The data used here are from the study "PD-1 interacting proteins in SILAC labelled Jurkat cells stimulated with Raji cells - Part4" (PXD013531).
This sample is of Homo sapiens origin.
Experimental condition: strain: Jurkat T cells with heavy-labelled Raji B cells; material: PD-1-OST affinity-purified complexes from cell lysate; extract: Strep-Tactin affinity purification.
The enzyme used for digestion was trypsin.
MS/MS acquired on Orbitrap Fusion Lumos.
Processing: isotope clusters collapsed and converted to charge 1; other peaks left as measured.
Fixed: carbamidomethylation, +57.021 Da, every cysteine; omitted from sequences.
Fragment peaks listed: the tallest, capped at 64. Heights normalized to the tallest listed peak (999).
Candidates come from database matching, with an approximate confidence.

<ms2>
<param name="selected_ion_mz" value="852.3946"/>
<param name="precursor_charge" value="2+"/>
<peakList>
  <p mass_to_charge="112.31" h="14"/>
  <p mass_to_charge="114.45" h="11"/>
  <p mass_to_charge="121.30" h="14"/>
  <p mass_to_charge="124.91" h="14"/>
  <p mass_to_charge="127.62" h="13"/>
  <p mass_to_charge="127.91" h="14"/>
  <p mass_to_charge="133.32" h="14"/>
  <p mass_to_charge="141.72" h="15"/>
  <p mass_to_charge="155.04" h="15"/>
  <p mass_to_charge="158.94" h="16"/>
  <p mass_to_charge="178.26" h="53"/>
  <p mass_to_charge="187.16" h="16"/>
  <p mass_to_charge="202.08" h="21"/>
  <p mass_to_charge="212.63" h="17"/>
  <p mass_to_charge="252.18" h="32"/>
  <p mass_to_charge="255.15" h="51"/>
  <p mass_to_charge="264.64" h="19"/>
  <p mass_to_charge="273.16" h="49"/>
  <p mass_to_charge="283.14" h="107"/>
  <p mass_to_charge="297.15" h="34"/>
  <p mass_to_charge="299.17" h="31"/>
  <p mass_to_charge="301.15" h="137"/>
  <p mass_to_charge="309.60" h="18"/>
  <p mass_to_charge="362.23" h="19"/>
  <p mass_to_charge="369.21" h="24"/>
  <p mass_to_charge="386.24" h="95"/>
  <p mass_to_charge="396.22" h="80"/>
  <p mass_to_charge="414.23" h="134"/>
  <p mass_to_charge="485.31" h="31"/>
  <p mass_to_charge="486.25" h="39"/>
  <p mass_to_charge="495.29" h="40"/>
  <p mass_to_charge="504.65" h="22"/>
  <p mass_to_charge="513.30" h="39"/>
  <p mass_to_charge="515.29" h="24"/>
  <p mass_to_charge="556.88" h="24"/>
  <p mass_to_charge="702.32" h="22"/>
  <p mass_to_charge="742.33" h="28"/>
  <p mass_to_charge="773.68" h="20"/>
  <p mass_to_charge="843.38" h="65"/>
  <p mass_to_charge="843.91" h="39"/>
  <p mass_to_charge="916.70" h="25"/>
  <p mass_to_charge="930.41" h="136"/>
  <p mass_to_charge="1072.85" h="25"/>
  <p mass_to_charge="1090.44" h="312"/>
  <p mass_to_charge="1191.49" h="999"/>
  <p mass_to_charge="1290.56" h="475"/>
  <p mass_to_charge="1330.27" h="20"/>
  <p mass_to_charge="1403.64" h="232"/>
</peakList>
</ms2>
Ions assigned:
252.18,y2
742.33,y6
843.38,y7
930.41,y8
1090.44,y9
1191.49,y10
1290.56,y11
1403.64,y12
702.32,y12^2+
202.08,b3
301.15,b4
414.23,b5
513.30,b6
362.23,y3-18
283.14,b4-18
396.22,b5-18
495.29,b6-18
273.16,a4
386.24,a5
485.31,a6
Proposed peptides: {"GGSVLVTCSTSCDQPK[Label:13C(6)15N(2)]": "secure"}
Molecular formula: C61[13C]6H114N18[15N]2O27S2
Theoretical neutral mass: 1702.7746 Da
Mass error: +0.0 ppm
Intensity explained: 83%
Bond coverage: 9 of 15
From protein: Intercellular adhesion molecule 1 (ICAM1, P05362)
Residues: 41-56
Protein's organism: Homo sapiens
Observed mass: 1702.775 Da
Residues whose order the peaks leave open: G1-S3, S11-Q14, P15-K16